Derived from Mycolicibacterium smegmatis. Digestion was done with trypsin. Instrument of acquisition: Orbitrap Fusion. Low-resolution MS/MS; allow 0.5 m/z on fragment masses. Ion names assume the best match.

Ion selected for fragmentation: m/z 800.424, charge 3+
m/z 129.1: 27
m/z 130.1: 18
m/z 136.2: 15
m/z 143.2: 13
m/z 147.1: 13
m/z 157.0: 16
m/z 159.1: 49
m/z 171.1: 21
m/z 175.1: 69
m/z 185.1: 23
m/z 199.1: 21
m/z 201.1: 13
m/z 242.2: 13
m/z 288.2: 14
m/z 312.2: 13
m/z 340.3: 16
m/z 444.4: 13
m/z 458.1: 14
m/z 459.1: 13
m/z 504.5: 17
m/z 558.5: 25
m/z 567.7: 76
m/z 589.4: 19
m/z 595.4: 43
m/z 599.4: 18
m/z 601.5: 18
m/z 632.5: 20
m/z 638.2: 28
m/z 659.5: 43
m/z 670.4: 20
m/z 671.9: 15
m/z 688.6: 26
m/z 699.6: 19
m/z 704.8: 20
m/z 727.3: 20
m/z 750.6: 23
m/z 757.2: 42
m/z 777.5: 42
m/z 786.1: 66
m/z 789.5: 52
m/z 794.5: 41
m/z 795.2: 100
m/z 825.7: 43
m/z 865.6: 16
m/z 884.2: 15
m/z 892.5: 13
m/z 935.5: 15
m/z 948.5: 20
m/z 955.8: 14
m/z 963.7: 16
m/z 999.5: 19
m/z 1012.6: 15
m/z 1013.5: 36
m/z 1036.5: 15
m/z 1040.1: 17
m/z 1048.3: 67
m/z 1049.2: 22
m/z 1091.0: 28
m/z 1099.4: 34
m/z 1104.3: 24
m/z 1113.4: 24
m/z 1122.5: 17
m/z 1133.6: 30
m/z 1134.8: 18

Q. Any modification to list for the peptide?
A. No modification to report.

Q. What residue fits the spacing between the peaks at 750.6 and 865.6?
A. The gap equals 115.0 and corresponds to aspartate (D), which has a residue mass of 115.0.

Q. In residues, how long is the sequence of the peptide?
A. It has 20 residues.

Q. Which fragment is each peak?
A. 175.1 (y1), 750.6 (y6), 865.6 (y7), 688.6 (y12^2), 757.2 (y13^2), 595.4 (y15^3), 638.2 (y16^3), 288.2 (b2), 444.4 (b7^2), 825.7 (b14^2), 963.7 (b16^2), 1113.4 (b19^2), 157.0 (y1-18), 1104.3 (b19-18^2), 794.5 (precursor-18^3), 136.2 (Imm-Y), 159.1 (Imm-W)

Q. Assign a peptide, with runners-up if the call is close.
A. WTAEENRHGIALRDYLVVTR (0.99)

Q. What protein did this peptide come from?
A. Acyl-acyl-carrier protein desaturase DesA1 (des, I7FL78), residues 104 to 123.